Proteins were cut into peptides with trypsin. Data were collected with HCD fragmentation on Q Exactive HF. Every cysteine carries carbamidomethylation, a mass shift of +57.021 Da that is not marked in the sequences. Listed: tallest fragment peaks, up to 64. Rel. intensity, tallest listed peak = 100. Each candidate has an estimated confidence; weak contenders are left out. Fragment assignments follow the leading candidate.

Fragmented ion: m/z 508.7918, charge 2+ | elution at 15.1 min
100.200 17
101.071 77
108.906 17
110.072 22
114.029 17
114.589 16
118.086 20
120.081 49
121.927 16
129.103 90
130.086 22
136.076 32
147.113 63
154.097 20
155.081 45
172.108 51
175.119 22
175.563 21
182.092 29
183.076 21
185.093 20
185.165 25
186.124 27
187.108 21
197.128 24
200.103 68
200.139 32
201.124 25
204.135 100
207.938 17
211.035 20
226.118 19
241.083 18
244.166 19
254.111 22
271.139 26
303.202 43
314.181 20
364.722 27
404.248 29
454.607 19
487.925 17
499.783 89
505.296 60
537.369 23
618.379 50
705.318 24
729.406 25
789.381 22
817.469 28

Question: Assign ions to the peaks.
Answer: [(147.113, "y1 +K"), (204.135, "y2 +G"), (303.202, "y3 +V"), (404.248, "y4 +T"), (505.296, "y5 +T"), (618.379, "y6 +L"), (817.469, "y8 +AQ"), (200.103, "b2 +QA"), (271.139, "b3 +A"), (129.103, "y1-H2O"), (130.086, "y1-NH3"), (186.124, "y2-H2O"), (187.108, "y2-NH3"), (729.406, "y7-NH3"), (364.722, "y7-H2O²⁺"), (182.092, "b2-H2O"), (183.076, "b2-NH3"), (254.111, "b3-NH3"), (101.071, "a1"), (172.108, "a2"), (499.783, "parent-H2O²⁺"), (201.124, "int(TV)")]

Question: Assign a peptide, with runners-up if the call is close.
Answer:
- QAAQLTTVGK | 0.99

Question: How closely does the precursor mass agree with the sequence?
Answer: Taking 508.7904 as the calculated m/z, the error equals +2.8 ppm.